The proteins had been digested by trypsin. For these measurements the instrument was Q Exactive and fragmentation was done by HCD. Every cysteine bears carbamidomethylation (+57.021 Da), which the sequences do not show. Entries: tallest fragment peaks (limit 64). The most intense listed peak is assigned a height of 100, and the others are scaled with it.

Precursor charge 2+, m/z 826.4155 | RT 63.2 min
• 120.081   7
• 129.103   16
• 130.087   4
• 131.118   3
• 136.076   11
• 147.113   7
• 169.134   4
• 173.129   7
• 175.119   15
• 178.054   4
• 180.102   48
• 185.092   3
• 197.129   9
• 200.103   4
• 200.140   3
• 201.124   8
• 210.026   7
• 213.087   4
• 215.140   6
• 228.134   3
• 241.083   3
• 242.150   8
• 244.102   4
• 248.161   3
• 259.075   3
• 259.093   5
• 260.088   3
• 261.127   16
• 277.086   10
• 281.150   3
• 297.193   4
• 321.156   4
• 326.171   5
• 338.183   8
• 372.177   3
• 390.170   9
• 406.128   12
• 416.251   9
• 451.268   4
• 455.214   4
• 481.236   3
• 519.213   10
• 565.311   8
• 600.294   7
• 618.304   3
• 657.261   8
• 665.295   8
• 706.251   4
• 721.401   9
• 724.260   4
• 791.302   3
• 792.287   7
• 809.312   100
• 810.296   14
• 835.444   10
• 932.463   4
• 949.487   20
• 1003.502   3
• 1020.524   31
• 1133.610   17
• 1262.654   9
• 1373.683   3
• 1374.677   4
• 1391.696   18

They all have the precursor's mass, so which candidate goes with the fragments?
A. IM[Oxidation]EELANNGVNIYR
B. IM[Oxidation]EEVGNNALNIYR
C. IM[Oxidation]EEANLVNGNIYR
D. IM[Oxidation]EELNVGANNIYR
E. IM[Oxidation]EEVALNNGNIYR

Chosen: A (IM[Oxidation]EELANNGVNIYR).

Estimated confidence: 0.99
Annotated peaks: {"y1": 175.119, "y2": 338.183, "y3": 451.268, "y4": 565.311, "y6": 721.401, "y7": 835.444, "y8": 949.487, "y9": 1020.524, "y10": 1133.610, "y11": 1262.654, "y12": 1391.696, "b2": 261.127, "b3": 390.170, "b4": 519.213, "y2-NH3": 321.156, "y8-NH3": 932.463, "y9-NH3": 1003.502, "y12-H2O": 1373.683, "y12-NH3": 1374.677, "b2-CH4SO": 197.129, "b3-CH4SO": 326.171, "b4-CH4SO": 455.214, "int EEL": 372.177, "int M[Oxidation]EE": 406.128, "imm Y": 136.076}